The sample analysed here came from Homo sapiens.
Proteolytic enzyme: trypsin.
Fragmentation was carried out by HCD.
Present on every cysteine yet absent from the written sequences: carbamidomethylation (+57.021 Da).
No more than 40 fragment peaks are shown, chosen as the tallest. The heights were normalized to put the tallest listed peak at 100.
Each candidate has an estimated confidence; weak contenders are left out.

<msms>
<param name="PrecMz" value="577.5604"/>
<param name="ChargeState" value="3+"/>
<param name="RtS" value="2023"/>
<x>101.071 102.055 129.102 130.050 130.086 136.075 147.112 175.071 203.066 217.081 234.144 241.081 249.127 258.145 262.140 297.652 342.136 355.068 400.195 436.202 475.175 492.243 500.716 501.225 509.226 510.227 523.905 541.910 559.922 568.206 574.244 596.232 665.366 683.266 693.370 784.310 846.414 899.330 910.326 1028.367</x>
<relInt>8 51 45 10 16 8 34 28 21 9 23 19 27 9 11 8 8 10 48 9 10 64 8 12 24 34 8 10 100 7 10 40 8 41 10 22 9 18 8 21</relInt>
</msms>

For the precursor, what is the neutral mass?
Result 1729.659 Da; calc: (m/z − 1.00728) × 3.

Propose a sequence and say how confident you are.
DSGSQVEEDTSCSDSK (confidence 0.99)

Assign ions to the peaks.
101.071 (Q immonium), 102.055 (E immonium), 129.102 (y1-H2O), 130.086 (y1-NH3), 147.112 (y1), 175.071 (a2), 203.066 (b2), 234.144 (y2), 342.136 (y6++), 436.202 (y4), 475.175 (b5), 574.244 (b6), 596.232 (y5), 683.266 (y6), 784.310 (y7), 899.330 (y8)

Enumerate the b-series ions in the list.
b2, b5 and b6.

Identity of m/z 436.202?
At m/z 436.202: y4, corresponding to the last 4 residues (SDSK), charge 1+.

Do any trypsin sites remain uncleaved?
It has none.